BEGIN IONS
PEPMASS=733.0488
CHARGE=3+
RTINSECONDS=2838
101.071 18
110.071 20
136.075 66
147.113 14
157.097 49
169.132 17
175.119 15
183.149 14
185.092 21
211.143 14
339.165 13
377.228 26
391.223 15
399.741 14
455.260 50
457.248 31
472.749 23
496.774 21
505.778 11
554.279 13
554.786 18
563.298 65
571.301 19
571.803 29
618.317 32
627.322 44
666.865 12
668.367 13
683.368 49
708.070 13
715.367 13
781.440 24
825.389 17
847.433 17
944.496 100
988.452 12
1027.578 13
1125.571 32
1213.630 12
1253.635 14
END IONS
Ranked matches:
- RGH[Carbamidomethyl]LFLQTDQPIYNPGQR [70%]
- none of these [30%]
Neutral mass: 2196.125 Da
Ion assignments:
y1	175.119
y4	457.248
y5	571.301
y7	847.433
y8	944.496
y8++	472.749
b5	668.367
b6	781.440
b6++	391.223
b7++	455.260
b8++	505.778
b9	1125.571
b9++	563.298
b10	1253.635
b10++	627.322
y5-NH3	554.279
b8-H2O++	496.774
b9-NH3++	554.786
b10-H2O++	618.317
internal-PI-CO	183.149
internal-PI	211.143
immonium Q	101.071
immonium H	110.071
immonium Y	136.075

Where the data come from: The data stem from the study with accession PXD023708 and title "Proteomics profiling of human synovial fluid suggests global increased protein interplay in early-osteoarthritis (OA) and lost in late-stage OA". The sample material stems from Homo sapiens. Experimental condition: material: synovial fluid; clinical group: knee osteoarthritis. Proteins were digested with trypsin. Peptides were fragmented with HCD and the spectra were recorded on Q Exactive HF-X.